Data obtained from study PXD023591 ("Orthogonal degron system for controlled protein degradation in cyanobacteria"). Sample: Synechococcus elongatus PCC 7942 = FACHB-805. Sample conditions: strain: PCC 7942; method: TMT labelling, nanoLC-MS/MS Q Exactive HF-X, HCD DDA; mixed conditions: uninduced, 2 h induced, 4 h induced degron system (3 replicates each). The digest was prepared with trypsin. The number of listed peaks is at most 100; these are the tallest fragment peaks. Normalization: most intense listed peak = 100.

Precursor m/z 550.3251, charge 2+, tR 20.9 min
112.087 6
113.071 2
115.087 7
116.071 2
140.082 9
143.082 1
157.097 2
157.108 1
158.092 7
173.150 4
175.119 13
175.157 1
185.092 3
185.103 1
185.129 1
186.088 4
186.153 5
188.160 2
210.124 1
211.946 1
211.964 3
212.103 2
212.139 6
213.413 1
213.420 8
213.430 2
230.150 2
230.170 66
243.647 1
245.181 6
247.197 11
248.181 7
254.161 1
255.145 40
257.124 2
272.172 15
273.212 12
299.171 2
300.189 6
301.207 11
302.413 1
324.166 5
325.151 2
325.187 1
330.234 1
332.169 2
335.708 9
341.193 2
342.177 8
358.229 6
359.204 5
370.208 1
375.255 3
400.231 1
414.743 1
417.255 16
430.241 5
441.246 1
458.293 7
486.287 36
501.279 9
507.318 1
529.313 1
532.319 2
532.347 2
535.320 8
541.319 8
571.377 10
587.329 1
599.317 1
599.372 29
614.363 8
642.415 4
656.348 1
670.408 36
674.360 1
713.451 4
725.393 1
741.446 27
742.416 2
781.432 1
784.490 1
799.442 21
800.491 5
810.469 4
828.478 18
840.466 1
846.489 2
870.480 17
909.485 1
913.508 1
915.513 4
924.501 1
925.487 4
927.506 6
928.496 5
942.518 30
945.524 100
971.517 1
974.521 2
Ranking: {"[TMT6plex]-AGQIAASPR": "99%"}
Modifications: a TMT 6/10/11-plex tag on the N-terminus; Molecular formula: C44[13C]4H83N14[15N]O14; Calculated monoisotopic mass: 1098.6348 Da; Precursor error: +0.7 ppm; Explained intensity: 58%; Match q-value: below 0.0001; Neutral mass: 1098.636 Da; Stretches of unproven order: none
Peaks accounted for:
112.087 → R-NH3 immonium
115.087 → int(AA-CO)
143.082 → int(AA)
157.097 → int(SP-CO)
157.108 → y1-H2O
158.092 → y1-NH3
175.119 → y1
185.092 → int(SP)
185.129 → int(IA)
186.088 → int(GQ)
230.170 → tag ion
254.161 → y2-H2O
255.145 → y2-NH3
272.172 → y2
273.212 → a1
299.171 → y6-NH3^2+
301.207 → b1
330.234 → a2
341.193 → y3-H2O
342.177 → y3-NH3
358.229 → b2
359.204 → y3
370.208 → int(GQIA)
430.241 → y4
458.293 → a3
486.287 → b3
501.279 → y5
541.319 → parent-H2O^2+
571.377 → a4
599.372 → b4
614.363 → y6
642.415 → a5
670.408 → b5
713.451 → a6
725.393 → y7-NH3
741.446 → b6
742.416 → y7
781.432 → y8-H2O
799.442 → y8
810.469 → b7-H2O
828.478 → b7